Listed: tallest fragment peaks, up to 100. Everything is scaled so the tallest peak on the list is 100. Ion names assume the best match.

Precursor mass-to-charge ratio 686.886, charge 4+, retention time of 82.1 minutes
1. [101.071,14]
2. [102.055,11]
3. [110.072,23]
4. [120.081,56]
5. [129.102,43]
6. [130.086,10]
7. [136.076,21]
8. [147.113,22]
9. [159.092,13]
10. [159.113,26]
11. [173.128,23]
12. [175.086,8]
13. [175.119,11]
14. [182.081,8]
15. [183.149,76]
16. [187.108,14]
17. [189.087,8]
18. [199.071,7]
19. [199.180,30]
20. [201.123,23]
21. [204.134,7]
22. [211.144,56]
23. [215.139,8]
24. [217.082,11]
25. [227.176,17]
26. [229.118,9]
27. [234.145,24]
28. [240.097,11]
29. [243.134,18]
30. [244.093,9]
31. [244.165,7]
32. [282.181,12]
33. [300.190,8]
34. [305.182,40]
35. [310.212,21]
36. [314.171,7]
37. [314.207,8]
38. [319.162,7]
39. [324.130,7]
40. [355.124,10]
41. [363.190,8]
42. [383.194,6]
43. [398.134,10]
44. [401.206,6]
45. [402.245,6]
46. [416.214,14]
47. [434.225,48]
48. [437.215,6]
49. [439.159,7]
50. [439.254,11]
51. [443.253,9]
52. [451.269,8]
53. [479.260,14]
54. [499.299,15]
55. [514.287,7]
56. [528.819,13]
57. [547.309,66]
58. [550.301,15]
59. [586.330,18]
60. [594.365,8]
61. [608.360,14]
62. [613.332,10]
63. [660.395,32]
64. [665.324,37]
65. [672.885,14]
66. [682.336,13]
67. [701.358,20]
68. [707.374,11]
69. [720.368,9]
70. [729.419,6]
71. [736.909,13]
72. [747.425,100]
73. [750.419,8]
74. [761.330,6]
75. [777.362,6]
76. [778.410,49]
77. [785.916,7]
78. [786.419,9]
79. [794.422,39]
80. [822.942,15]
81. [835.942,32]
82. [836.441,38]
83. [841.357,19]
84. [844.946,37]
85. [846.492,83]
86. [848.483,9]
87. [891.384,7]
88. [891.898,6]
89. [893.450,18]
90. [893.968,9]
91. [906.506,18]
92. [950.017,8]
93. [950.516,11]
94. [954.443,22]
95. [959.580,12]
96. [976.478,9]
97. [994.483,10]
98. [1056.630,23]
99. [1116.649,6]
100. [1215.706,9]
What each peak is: 101.071 is imm. Q, 102.055 is imm. E, 110.072 is imm. H, 129.102 is y1-H2O, 130.086 is y1-NH3, 147.113 is y1, 159.113 is int(VS-CO), 173.128 is int(SL-CO), 183.149 is int(PL-CO), 187.108 is int(VS), 189.087 is int(DT-CO), 199.071 is int(DT-H2O), 199.180 is a2, 201.123 is int(SL), 211.144 is int(PL), 215.139 is int(IE-CO), 217.082 is int(DT), 227.176 is b2, 229.118 is int(LD), 234.145 is y2, 243.134 is int(IE), 244.093 is int(QD), 282.181 is int(IVS-H2O), 300.190 is int(IVS), 305.182 is y3, 310.212 is int(PLV), 314.171 is int(IEA), 314.207 is a3, 324.130 is int(DHA), 401.206 is int(IEAS), 416.214 is y4-H2O, 434.225 is y4, 437.215 is int(LDHA), 439.159 is int(DHAD), 439.254 is int(PLVE), 443.253 is int(SLIE), 451.269 is a4, 479.260 is b4, 528.819 is y10 2+, 547.309 is y5, 550.301 is b5, 608.360 is b11 2+, 660.395 is y6, 665.324 is b6, 672.885 is b12 2+, 682.336 is int(PLVEQD), 729.419 is y7-H2O, 736.909 is b13 2+, 747.425 is y7, 750.419 is a7, 778.410 is b7, 785.916 is b14-NH3 2+, 786.419 is b14-NH3 2+ iso1, 794.422 is b14 2+, 835.942 is b15-H2O 2+, 836.441 is b15-NH3 2+, 844.946 is b15 2+, 846.492 is y8, 906.506 is b8, 950.017 is b17 2+, 950.516 is b17 2+ iso1, 959.580 is y9, 1056.630 is y10, 1116.649 is b10, 1215.706 is b11
Assignment: ILDHADLKPLVEQDTPIVSLIEASK [very strong, 99%]
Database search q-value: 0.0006; Order not shown by the fragments: D3-H4, P9-L10

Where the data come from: Sample origin: Drosophila melanogaster. The proteins underwent trypsin digestion. MS2 spectra: HCD, acquired on Q Exactive.